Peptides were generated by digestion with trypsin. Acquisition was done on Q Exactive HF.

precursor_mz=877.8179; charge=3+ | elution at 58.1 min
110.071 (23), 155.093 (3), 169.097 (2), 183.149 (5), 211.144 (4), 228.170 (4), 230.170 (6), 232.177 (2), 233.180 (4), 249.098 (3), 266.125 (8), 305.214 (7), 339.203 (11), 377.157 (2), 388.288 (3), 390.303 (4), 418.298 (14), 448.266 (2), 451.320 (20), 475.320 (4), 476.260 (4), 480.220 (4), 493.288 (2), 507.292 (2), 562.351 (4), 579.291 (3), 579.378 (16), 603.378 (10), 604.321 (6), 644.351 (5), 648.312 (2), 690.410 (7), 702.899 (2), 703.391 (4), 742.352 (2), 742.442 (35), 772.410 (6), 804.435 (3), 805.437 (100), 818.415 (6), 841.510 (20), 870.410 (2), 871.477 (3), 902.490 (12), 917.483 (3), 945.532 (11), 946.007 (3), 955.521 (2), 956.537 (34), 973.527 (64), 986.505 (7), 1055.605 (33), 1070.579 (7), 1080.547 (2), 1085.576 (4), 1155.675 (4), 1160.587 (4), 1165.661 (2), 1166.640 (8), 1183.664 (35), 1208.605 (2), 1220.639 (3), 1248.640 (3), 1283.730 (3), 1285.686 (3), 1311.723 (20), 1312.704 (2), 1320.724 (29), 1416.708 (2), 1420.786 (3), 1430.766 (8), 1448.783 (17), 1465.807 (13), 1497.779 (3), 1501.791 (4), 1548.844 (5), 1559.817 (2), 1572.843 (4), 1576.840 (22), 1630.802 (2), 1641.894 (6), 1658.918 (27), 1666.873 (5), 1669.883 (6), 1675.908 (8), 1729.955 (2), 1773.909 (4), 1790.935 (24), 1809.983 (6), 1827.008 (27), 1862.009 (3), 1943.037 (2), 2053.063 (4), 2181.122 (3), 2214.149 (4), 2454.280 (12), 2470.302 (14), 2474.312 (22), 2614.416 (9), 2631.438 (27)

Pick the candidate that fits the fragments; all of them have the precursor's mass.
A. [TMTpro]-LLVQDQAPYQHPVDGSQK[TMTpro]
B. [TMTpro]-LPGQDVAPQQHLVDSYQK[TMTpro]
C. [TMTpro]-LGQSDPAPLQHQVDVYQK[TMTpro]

Answer: C
Matches among the b and y ions: 7 for A, 7 for B and 27 for C.

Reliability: firm
Fragment assignments: Imm-H 110.071, int PA 169.097, int PL-CO 183.149, int PL 211.144, int QH 266.125, intact tag 305.214, int PLQ 339.203, a1 390.303, b1 418.298, y1 451.320, b2 475.320, int PLQH 476.260, int HQVD 480.220, int PAPLQ 507.292, y2-NH3 562.351, y2 579.378, b3 603.378, int PLQHQ 604.321, int PAPLQH 644.351, b4 690.410, int PLQHQV 703.391, y3 742.442, b5 805.437, y4 841.510, b6 902.490, a7 945.532, b7-H2O 955.521, y5 956.537, b7 973.527, y6 1055.605, b8 1070.579, a9 1155.675, b9-H2O 1165.661, b9-NH3 1166.640, b9 1183.664, a10 1283.730, b10 1311.723, y8 1320.724, a11 1420.786, b11-H2O 1430.766, b11 1448.783, a12 1548.844, b12-NH3 1559.817, b12 1576.840, y11-NH3 1641.894, y11 1658.918, b13 1675.908, y12 1729.955, b14-NH3 1773.909, b14 1790.935, y13-NH3 1809.983, y13 1827.008, b16 2053.063, b17 2181.122, y17 2214.149, p 2631.438